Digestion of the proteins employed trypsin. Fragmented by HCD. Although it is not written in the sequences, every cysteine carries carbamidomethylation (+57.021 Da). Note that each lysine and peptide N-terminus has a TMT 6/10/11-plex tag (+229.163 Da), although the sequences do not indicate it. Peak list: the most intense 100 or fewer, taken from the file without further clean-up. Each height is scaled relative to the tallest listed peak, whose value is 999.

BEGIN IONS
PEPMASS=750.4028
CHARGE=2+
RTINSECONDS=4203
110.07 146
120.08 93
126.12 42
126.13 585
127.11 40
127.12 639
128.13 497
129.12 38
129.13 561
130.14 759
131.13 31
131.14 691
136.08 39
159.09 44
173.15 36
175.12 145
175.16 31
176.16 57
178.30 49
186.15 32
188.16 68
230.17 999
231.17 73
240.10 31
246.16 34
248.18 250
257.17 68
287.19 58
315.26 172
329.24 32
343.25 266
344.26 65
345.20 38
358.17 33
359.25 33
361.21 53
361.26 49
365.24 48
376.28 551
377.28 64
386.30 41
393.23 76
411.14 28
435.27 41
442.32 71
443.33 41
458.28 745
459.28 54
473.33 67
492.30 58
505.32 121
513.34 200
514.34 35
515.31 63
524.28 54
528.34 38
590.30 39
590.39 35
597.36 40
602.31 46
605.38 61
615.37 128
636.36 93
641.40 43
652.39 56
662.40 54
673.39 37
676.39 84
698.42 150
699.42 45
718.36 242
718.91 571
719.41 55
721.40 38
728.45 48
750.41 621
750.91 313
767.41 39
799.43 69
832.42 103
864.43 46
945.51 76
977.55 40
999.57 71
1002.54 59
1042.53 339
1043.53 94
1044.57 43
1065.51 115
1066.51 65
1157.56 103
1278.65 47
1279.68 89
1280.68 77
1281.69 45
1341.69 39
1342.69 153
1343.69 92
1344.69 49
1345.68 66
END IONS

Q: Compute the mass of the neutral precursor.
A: Taking the proton mass 1.00728 off the m/z and then multiplying by 2 gives 1498.791 Da.

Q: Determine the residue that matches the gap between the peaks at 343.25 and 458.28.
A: Delta = 115.03; match: asparagine (N) with deamidation (residue mass 115.03).

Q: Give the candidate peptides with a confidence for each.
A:
- LN(+0.98)GWYMEK (0.99)

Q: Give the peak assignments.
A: 376.28 y1, 505.32 y2, 636.36 y3, 799.43 y4, 1042.53 y6, 1157.56 y7, 343.25 b1, 458.28 b2, 515.31 b3, 359.25 y1-NH3, 315.26 a1, 136.08 immonium Y, 159.09 immonium W, 230.17 tag ion, 126.12 tag reporter, 126.13 tag reporter, 127.12 tag reporter, 128.13 tag reporter, 129.13 tag reporter, 130.14 tag reporter, 131.14 tag reporter, 231.17 tag ion isotope, 344.26 b1 isotope, 377.28 y1 isotope, 459.28 b2 isotope, 1043.53 y6 isotope

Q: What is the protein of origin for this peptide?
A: Proteasome adapter and scaffold protein ECM29 (ECPAS, Q5VYK3, Homo sapiens), residues 1443 to 1450; number of other genes with the same peptide: 1.

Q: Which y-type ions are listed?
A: y1, y2, y3, y4, y6 and y7.